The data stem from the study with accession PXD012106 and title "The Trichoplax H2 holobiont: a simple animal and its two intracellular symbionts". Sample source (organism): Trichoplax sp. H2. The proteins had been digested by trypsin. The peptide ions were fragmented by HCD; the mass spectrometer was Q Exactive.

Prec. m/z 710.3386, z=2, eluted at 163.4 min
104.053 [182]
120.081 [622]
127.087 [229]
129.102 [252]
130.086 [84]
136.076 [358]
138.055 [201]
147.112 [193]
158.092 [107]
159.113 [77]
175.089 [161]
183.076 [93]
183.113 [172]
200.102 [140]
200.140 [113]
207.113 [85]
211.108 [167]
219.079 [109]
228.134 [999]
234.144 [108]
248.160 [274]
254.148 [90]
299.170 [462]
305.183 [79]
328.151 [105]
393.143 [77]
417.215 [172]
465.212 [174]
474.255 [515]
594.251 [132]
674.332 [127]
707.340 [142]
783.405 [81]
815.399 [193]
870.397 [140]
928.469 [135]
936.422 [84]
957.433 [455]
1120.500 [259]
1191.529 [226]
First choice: INAYSYLEC(cam)SAK via the M+1 peak
Confidence in the match: high, 90%
Lower-ranked matches: none
Mods: carbamidomethylation on C9; Monoisotopic mass: 1417.6548 Da; Explained intensity: 51%; Cleavages seen: 9 of 11; Neutral mass: 1418.663 Da (M+1 peak); Order not shown by the fragments: I1-N2, S10-A11
Matched peaks: 129.102 is y1-H2O, 130.086 is y1-NH3, 136.076 is Y immonium, 147.112 is y1, 200.140 is a2, 211.108 is b2-NH3, 228.134 is b2, 299.170 is b3, 305.183 is y3, 465.212 is y4, 594.251 is y5, 707.340 is y6, 870.397 is y7, 957.433 is y8, 1120.500 is y9, 1191.529 is y10